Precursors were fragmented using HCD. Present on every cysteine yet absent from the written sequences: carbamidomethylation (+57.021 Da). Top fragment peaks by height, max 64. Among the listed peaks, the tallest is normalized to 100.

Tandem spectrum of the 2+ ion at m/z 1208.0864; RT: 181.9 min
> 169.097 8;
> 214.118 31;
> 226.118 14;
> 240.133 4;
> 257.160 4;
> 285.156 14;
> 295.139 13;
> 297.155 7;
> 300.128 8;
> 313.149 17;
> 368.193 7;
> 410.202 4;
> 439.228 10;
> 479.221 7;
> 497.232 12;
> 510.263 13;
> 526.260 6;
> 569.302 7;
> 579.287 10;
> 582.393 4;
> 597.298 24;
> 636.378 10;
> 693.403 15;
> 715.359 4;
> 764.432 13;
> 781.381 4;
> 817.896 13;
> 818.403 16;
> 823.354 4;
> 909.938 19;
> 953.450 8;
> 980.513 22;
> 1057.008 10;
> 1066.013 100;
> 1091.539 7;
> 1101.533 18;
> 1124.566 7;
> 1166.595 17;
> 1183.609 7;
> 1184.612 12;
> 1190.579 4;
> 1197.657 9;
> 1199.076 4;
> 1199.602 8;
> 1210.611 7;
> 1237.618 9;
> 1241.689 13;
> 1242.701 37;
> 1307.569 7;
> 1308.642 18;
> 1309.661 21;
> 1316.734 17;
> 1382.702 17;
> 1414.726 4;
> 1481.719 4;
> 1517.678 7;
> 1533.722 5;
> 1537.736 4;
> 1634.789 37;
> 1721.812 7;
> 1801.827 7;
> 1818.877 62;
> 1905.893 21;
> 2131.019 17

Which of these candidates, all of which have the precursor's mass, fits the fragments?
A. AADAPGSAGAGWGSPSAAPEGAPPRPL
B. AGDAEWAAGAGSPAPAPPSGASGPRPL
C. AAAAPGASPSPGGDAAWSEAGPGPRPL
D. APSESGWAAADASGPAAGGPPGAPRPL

Answer: C, AAAAPGASPSPGGDAAWSEAGPGPRPL. How many b and y ions does each candidate match? 0 for A, 0 for B, 23 for C and 1 for D.

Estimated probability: 99%
Assignments: 636.378 y6, 693.403 y7, 764.432 y8, 980.513 y10, 1166.595 y11, 1237.618 y12, 1537.736 y16, 1634.789 y17, 817.896 y17²⁺, 1721.812 y18, 1818.877 y19, 909.938 y19²⁺, 1905.893 y20, 953.450 y20²⁺, 2131.019 y23, 1066.013 y23²⁺, 1101.533 y24²⁺, 214.118 b3, 285.156 b4, 439.228 b6, 510.263 b7, 597.298 b8, 781.381 b10, 1801.827 y19-NH3, 1057.008 y23-H2O²⁺, 579.287 b8-H2O, 257.160 a4, 569.302 a8, 1199.076 parent-H2O²⁺, 169.097 internal AP, 226.118 internal APG, 240.133 internal AAP, 297.155 internal AAPG, 313.149 internal PGAS, 410.202 internal PGASP, 497.232 internal PGASPS, 818.403 y17²⁺+i